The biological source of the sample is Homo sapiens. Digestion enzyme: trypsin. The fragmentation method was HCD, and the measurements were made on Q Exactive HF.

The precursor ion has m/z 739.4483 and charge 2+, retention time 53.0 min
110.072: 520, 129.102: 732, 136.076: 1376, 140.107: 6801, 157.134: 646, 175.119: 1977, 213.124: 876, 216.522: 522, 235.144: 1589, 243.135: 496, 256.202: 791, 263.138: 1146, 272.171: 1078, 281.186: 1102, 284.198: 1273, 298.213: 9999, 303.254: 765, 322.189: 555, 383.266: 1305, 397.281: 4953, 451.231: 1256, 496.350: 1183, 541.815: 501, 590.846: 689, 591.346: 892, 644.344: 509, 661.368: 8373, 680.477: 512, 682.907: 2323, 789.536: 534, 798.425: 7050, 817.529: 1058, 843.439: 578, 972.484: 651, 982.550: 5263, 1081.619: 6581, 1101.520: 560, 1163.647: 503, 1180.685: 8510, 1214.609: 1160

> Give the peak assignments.
* 110.072 = imm(H)
* 175.119 = y1
* 256.202 = int K(prop)V-CO
* 281.186 = b2-NH3
* 284.198 = int K(prop)V
* 298.213 = b2
* 322.189 = int K(prop)H
* 383.266 = int K(prop)VV
* 397.281 = b3
* 451.231 = y3
* 496.350 = b4
* 590.846 = y9++
* 591.346 = y9++ iso1
* 644.344 = y5-NH3
* 661.368 = y5
* 680.477 = b5
* 682.907 = y10++
* 789.536 = a6
* 798.425 = y6
* 817.529 = b6
* 982.550 = y7
* 1081.619 = y8
* 1180.685 = y9

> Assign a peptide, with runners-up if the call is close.
IK(prop)VVK(prop)HPIFER
Reliability: good, 90%

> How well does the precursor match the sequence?
The theoretical value, m/z 739.4481, yields a relative error of +0.3 ppm.

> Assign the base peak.
m/z 298.213 is labelled b2, which refers to the first 2 residues (IK), charge 1+.